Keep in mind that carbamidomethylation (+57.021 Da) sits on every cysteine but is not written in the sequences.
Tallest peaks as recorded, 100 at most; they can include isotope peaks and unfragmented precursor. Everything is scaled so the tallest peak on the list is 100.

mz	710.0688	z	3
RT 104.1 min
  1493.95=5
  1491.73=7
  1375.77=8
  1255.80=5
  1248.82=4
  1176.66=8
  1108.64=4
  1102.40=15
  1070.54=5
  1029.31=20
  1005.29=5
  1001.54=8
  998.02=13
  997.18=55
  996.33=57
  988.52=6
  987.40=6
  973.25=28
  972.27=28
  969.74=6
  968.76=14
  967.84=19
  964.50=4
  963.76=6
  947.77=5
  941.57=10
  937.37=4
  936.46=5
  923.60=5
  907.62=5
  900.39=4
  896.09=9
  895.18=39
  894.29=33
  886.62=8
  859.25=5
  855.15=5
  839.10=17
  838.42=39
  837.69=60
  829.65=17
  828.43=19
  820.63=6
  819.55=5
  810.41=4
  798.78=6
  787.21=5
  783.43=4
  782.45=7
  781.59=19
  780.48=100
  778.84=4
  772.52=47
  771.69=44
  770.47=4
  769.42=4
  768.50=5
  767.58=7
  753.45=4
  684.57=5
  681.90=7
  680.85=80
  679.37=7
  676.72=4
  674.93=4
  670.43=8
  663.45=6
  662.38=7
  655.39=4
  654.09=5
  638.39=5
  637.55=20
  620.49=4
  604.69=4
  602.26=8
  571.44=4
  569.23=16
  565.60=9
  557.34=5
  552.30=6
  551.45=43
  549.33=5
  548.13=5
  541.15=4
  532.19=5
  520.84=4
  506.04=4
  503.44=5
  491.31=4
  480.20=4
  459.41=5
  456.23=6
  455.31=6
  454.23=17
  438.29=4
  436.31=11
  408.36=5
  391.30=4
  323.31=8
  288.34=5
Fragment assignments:
565.60,y10++
637.55,y12++ +GS
680.85,y13++ +S
780.48,y15++ +QA
967.84,y18++ +FLD
996.33,y19++ +G
569.23,b5
1070.54,b11
886.62,b17++
972.27,b19++ +GD
602.26,y5-H2O
828.43,y7-H2O
941.57,y8-H2O
679.37,b6-H2O
436.31,b4-H2O or y4-H2O
454.23,y4 or b4
837.69,y16++ or b16++
894.29,y17++ or b9-H2O
Putative peptide: K[Label:13C(6)15N(2)]GFLDQASGSAVLLLR[Label:13C(6)15N(4)]PGDR[Label:13C(6)15N(4)], firm, 99%
Modified residues: a heavy SILAC label on K1, a heavy SILAC label on R16 and a heavy SILAC label on R20
Monoisotopic mass: 2127.1795 Da
Cleavages seen: 9 of 19
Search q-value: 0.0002
Stretches of unproven order: F3-D5, Q6-A7, G9-S10, V12-P17, G18-D19

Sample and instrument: Species: Homo sapiens. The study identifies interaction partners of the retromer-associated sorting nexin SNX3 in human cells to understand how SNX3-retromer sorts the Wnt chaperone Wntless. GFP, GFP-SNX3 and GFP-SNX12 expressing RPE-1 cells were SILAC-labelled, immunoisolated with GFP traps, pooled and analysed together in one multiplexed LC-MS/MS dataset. The digestion used trypsin. The peptide ions were fragmented by CID; the mass spectrometer was LTQ Orbitrap Velos. MS2 resolution: low (0.5 m/z tolerance).